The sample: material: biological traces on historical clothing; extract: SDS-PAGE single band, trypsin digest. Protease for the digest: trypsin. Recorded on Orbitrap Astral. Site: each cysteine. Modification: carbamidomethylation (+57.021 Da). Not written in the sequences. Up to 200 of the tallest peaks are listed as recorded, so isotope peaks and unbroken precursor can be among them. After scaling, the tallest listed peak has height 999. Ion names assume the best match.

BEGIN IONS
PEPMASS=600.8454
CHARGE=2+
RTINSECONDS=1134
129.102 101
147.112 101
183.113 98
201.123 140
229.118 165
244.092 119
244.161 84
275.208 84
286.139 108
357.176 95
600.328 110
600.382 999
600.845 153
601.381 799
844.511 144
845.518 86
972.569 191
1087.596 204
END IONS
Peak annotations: 147.112 y1 +K, 275.208 y2 +K, 844.511 y7, 972.569 y9 +GA, 1087.596 y10 +D, 229.118 b2 +LD, 286.139 b3 +G, 357.176 b4 +A, 129.102 y1-H2O, 201.123 a2, 600.845 precursor++, 244.092 int(DGA), 845.518 y7 iso1
Call: LDGAVEEVIKK 0.99
Elemental formula: C53H93N13O18
Theoretical neutral mass: 1199.6762 Da
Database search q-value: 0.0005
Observed mass: 1199.676 Da
Residues whose order the peaks leave open: V5-I9